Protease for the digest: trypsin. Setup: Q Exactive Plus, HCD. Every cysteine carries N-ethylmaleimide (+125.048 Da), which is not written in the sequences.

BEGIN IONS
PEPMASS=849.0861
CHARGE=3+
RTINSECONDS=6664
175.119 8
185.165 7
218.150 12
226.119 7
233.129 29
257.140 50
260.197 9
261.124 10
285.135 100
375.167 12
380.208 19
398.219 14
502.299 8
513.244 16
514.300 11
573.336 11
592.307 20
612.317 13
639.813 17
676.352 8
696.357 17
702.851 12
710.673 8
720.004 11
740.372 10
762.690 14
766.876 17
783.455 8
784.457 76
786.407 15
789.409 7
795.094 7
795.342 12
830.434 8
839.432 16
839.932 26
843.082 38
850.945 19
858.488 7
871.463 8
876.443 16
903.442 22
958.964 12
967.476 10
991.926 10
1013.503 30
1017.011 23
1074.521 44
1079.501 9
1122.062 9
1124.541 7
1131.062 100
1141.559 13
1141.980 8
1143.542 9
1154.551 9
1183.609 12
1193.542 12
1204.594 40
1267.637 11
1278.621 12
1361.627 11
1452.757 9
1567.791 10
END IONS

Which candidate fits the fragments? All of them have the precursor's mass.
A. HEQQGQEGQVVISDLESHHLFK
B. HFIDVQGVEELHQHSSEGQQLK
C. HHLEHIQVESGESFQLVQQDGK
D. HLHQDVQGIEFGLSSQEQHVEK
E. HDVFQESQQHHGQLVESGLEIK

Option B: HFIDVQGVEELHQHSSEGQQLK.

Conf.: secure
Peaks accounted for: a2 257.140, y2 260.197, b2 285.135, b3-H2O 380.208, b3 398.219, b4 513.244, y5 573.336, b5 612.317, y11++ 639.813, y12++ 696.357, b12++ 702.851, b6 740.372, b13++ 766.876, y7 789.409, parent-H2O+++ 843.082, y8 876.443, y16++ 903.442, y17-NH3++ 958.964, y17++ 967.476, y9 1013.503, y18++ 1017.011, y19++ 1074.521, b19++ 1079.501, y20-H2O++ 1122.062, y10-NH3 1124.541, y20++ 1131.062, y10 1141.559, b20++ 1143.542, b10 1154.551, y21++ 1204.594, b11 1267.637, y11 1278.621